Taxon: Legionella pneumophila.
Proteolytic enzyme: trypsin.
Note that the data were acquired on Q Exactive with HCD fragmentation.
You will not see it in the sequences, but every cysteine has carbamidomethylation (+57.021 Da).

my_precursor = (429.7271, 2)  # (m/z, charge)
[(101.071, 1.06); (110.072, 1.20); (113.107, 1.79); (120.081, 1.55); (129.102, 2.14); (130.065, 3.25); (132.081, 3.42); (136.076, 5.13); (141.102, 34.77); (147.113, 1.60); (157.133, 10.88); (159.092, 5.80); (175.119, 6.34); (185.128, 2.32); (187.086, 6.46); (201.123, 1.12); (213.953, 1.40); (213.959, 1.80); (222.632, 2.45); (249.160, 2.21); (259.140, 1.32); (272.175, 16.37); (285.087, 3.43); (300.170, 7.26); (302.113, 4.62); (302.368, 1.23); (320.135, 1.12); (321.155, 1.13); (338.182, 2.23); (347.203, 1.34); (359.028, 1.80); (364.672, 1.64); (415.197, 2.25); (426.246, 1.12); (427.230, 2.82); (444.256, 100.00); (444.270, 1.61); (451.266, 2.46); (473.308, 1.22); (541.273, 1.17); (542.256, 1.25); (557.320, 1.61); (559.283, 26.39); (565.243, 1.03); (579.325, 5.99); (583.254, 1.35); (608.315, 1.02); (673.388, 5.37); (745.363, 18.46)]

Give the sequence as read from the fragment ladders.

The neutral mass of the precursor (m/z 429.7271, 2+) is 857.440 Da.

The y ladder begins at 19.018 (water plus a proton) and is read from the C-terminus:
y1 175.119: +156.101 = R
y3 347.203: +172.084 = a mass that would fit A + T
y4 444.256: +97.053 = P
y5 559.283: +115.027 = D
y6 745.363: +186.080 = W
What remains between the final y ion and the whole peptide (MH+)? 113.08 = L/I

In the b series, reading runs from the N-terminus and begins at a proton (1.007):
b2 300.170: +299.163 = a mass that would fit L/I + W
b3 415.197: +115.027 = D

Putting the steps together: LWDP<172.084>R. This is not a full sequence. I and L are not distinguished.

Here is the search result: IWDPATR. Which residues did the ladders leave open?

AT weighs 172.085, for the gap of 172.084.
Calculated mass 857.440 Da; observed 857.440 Da.

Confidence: firm, 99%
Assigned peaks:
  175.119 y1
  347.203 y3
  444.256 y4
  222.632 y4 2+
  559.283 y5
  745.363 y6
  300.170 b2
  415.197 b3
  259.140 y2-NH3
  426.246 y4-H2O
  427.230 y4-NH3
  541.273 y5-H2O
  542.256 y5-NH3
  364.672 y6-NH3 2+
  272.175 a2
  302.113 internal WD
  159.092 Imm-W